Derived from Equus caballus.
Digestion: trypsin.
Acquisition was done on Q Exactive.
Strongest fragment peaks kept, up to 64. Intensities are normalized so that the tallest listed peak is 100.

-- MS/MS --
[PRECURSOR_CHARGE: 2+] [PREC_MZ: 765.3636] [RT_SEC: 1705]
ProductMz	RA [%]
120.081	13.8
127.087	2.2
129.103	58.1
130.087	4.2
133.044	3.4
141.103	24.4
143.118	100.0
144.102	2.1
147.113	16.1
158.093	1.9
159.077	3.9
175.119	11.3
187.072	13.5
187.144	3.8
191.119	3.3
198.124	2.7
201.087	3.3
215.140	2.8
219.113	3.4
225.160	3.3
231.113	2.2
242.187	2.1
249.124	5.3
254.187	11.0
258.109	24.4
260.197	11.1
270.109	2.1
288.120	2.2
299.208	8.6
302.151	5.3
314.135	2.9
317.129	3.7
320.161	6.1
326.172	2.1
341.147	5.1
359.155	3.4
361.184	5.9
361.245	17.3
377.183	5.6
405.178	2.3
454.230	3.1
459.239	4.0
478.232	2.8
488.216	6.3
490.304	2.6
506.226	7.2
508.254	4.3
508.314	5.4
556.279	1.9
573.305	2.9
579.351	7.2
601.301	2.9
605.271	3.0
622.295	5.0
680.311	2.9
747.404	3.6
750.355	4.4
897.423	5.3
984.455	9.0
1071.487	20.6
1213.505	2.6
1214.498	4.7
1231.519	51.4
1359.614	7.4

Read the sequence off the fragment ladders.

Precursor m/z 765.3636, charge 2+, neutral mass 1528.713 Da.

Reading from the C-terminal end, the y series starts at water plus a proton (19.018):
y1 175.119: +156.101 = R
y ion 361.184: +186.065 = tentatively W, or A + D, or E + G, order unknown
y ion 508.254: +147.070 = F
y ion 622.295: +114.041 = N
y ion 750.355: +128.060 = Q
y ion 897.423: +147.068 = F
y ion 984.455: +87.032 = S
y ion 1071.487: +87.032 = S
y ion 1231.519: +160.032 = C(+57.02)
y ion 1359.614: +128.095 = K
Final y -> MH+: 170.11 = L/I with the terminal +57.02

With a proton (1.007) as the starting point, the b ladder from the N-terminus reads:
b ion 299.208: +298.201 = an open gap
b ion 459.239: +160.031 = C(+57.02)

So far the sequence reads [+57.0215]-LKC[+57.0215]SSFQNF[186.065]R, with masses in place of the unread parts. Read L as L or I.

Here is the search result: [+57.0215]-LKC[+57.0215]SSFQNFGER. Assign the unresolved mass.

186.065 = GE (calculated 186.064)
Total: 1528.709 Da calculated, 1528.713 Da from the precursor.

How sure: fairly confident
Peaks accounted for: {"F immonium": 120.081, "C(cam) immonium": 133.044, "a1": 143.118, "y1-NH3": 158.093, "internal-GE-CO": 159.077, "y1": 175.119, "internal-GE": 187.072, "b2": 299.208, "y3": 361.184, "b3": 459.239, "y4": 508.254, "y5-NH3": 605.271, "y5": 622.295, "y11++": 680.311, "y6": 750.355, "y7": 897.423, "y8": 984.455, "y9": 1071.487, "y10-H2O": 1213.505, "y10-NH3": 1214.498, "y10": 1231.519, "y11": 1359.614}